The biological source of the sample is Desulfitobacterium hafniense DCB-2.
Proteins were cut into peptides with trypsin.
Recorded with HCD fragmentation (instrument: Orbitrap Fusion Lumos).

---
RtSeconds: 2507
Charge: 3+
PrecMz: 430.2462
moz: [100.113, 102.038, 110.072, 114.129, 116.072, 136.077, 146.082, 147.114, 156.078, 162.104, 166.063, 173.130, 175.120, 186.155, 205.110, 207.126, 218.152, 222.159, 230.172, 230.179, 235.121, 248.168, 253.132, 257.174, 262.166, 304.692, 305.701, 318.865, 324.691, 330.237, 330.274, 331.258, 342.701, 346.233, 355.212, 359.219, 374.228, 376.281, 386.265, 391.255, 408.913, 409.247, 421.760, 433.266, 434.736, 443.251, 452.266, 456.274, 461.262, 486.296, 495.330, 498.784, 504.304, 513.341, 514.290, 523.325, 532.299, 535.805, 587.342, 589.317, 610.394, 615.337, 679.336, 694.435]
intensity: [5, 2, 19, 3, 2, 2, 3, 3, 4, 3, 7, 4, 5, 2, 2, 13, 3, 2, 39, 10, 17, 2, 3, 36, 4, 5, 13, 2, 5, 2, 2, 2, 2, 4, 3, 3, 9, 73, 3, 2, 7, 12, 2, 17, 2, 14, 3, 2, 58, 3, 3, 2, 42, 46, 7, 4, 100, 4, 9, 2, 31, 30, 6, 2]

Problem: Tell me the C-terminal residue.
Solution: Lysine (K)

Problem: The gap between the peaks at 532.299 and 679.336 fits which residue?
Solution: Gap 147.037: methionine (M) with oxidation, residue mass 147.035.

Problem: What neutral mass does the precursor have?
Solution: (m/z − 1.00728) × 3 = 1287.717 Da.

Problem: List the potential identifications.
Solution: (+229.16)-GSSAM(+15.99)PHK(+229.16), 99%

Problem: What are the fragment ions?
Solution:
376.28 y1 +K(+229.16)
513.34 y2 +H
257.17 y2++
610.39 y3 +P
305.70 y3++
374.23 b2 +(+229.16)-GS
461.26 b3 +S
532.30 b4 +A
679.34 b5 +M(+15.99)
495.33 y2-H2O
443.25 b3-H2O
514.29 b4-H2O
615.34 b5-CH4SO
346.23 a2
433.27 a3
504.30 a4
408.91 p-CH4SO+++
207.13 PH-CO internal
235.12 PH internal
110.07 H immonium
230.17 tag ion

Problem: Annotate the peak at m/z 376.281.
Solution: You are looking at y1 at m/z 376.281, which corresponds to the last residue (K), charge 1+.

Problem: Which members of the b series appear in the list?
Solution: b2, b3, b4 and b5.

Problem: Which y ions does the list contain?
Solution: y1, y2 and y3.